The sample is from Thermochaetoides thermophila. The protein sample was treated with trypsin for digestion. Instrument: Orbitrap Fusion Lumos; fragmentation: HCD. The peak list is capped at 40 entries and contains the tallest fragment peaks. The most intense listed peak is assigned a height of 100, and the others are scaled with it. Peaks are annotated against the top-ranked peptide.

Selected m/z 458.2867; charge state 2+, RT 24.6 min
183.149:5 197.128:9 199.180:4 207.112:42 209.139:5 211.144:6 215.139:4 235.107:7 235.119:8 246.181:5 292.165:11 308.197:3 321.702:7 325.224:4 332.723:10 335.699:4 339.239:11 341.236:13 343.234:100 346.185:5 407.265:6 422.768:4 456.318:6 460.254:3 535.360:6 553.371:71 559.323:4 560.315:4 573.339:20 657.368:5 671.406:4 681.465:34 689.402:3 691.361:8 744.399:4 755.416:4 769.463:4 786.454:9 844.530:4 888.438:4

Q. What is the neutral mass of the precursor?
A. Evaluating 2 × (m/z − 1.00728) gives 914.559 Da.

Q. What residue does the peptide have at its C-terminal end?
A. That is lysine (K).

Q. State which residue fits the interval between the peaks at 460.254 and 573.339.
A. gap=113.085; residue=leucine or isoleucine (L/I); residue mass=113.084

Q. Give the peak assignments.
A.
246.181 y2 +VK
343.234 y3 +P
456.318 y4 +I
553.371 y5 +P
681.465 y6 +K
341.236 y6²⁺
844.530 y7 +Y
422.768 y7²⁺
235.107 b2 +AY
460.254 b4 +KP
573.339 b5 +I
335.699 b6²⁺ +P
769.463 b7 +V
325.224 y3-H2O
332.723 y6-NH3²⁺
207.112 a2
183.149 int(PI-CO)
197.128 int(PV)
211.144 int(PI)
292.165 int(YK)
308.197 int(PIP)
339.239 int(KPI)
407.265 int(PIPV)

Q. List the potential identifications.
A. AYKPIPVK
Estimated confidence: confident, 99%
Also possible: nothing close

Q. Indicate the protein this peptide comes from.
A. Putative carbohydrate binding protein (CTHT_0054770, G0SBU0, Chaetomium thermophilum), residues 514 to 521.

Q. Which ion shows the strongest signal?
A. The m/z 343.234 peak is y3, meaning the last 3 residues (PVK), charge 1+.

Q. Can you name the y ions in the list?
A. y2, y3, y4, y5, y6 and y7.

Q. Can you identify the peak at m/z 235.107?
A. m/z: 235.107 | Ion: b2 | Description: the first 2 residues (AY), charge 1+